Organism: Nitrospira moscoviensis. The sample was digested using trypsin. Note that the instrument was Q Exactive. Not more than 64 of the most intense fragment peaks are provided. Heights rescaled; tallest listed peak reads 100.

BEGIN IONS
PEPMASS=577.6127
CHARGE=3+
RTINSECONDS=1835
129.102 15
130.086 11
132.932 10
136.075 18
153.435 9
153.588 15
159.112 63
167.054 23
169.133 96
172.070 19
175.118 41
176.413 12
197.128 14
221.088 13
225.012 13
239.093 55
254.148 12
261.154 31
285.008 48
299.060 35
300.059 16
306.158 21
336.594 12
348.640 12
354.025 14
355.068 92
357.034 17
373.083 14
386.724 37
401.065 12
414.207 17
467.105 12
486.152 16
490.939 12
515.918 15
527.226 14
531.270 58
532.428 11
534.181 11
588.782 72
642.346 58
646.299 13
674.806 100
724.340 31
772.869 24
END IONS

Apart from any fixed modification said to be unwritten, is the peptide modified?
Yes, this peptide has deamidation on N6.

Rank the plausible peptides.
SVPVGN(+0.98)DSSDNVEVRR, firm

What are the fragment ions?
  175.118 y1
  386.724 y6^2+
  531.270 y9^2+
  588.782 y10^2+
  646.299 y11^2+
  674.806 y12^2+
  724.340 y13^2+
  772.869 y14^2+
  159.112 a2
  254.148 internal PVG

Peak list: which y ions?
y1, y6, y9, y10, y11, y12, y13 and y14.